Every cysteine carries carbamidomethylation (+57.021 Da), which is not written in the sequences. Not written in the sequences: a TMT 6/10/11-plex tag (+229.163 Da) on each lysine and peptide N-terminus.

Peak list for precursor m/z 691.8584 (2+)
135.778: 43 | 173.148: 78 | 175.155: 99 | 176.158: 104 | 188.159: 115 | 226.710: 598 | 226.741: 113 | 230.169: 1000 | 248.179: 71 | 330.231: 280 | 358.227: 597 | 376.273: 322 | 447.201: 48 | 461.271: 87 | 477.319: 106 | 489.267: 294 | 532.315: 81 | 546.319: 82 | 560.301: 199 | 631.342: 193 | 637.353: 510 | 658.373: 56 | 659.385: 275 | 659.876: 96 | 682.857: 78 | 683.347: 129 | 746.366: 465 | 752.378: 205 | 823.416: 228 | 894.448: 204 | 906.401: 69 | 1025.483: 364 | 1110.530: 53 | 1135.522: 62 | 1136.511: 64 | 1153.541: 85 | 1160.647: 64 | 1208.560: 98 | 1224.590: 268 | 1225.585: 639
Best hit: QMAADCTK - 99%
Elemental formula: C51[13C]8H101N13[15N]2O18S2; Precursor mass error: -5.6 ppm; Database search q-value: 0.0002
Peak annotations: whole tag (230.169) | b1 (358.227) | y3 (637.353) | b5 (746.366) | y7 (1025.483) | y1 (376.273) | b2 (489.267) | a1 (330.231) | y5 (823.416) | y4 (752.378) | y6 (894.448) | b3 (560.301) | b4 (631.342) | precursor-NH3^2+ (683.347) | y2 (477.319) | a2 (461.271) | a3 (532.315) | precursor-H2O^2+ (682.857) | b6 (906.401)

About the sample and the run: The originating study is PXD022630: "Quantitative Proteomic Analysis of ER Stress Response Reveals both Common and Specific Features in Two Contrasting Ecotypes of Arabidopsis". The sample analysed here came from Arabidopsis thaliana. Sample conditions: material: whole seedlings. Proteins were cut into peptides with trypsin. Acquisition: HCD on Q Exactive.